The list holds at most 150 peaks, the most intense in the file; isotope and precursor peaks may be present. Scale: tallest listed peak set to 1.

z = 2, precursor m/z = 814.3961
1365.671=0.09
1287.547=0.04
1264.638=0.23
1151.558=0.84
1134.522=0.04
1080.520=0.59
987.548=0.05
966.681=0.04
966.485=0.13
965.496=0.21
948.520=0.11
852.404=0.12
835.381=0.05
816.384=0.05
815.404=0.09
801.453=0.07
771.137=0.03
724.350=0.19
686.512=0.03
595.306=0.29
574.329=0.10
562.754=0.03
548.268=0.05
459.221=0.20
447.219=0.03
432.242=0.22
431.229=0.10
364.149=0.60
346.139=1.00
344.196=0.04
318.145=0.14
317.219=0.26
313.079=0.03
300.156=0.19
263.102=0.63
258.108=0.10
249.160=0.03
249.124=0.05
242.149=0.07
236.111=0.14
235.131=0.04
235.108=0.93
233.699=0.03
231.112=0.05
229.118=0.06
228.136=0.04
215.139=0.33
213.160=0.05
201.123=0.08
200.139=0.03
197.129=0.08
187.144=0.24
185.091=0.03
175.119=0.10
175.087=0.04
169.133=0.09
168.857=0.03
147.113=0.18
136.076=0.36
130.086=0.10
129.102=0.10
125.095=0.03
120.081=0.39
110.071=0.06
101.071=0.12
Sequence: DFTLADLQEYDGLK [near certain, 99%]
Mods: none
Error: -0.0 ppm
Intensity explained: 84%
Cleavages seen: 11 of 13
Source protein: Membrane-associated progesterone receptor component 1 (pgrmc1, Q5U3G0)
Position in protein: 59-72
Species: Danio rerio
Stretches of unproven order: D1-F2, G12-L13
Peak labels: b3-H2O (346.139), a2 (235.108), y10 (1151.558), b2 (263.102), b3 (364.149), y9 (1080.520), imm. F (120.081), imm. Y (136.076), int. TL (215.139), y5 (595.306), y3 (317.219), int. TL-CO (187.144), y11 (1264.638), y4 (432.242), y8 (965.496), b4-H2O (459.221), int. LAD (300.156), y6 (724.350), y1 (147.113), a2 iso1 (236.111), y7 (852.404), imm. Q (101.071), y1-NH3 (130.086), int. QE (258.108), y1-H2O (129.102), y12 (1365.671), int. DL-CO (201.123), int. TL-H2O (197.129), int. LQ (242.149), int. DL (229.118), y7-NH3 (835.381), int. FT (249.124), b5 (548.268), int. FT-H2O (231.112), y10-NH3 (1134.522)

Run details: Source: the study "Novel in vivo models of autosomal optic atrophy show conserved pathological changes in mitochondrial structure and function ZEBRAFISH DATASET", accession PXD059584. organism=Danio rerio. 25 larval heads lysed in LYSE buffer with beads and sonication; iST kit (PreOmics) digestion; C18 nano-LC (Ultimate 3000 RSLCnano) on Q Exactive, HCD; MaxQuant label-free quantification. Recorded for this sample: material: larval heads. Proteins were cut into peptides with trypsin. The measurements were made on Q Exactive. Charge deconvolution was applied to those fragments whose charge was readable.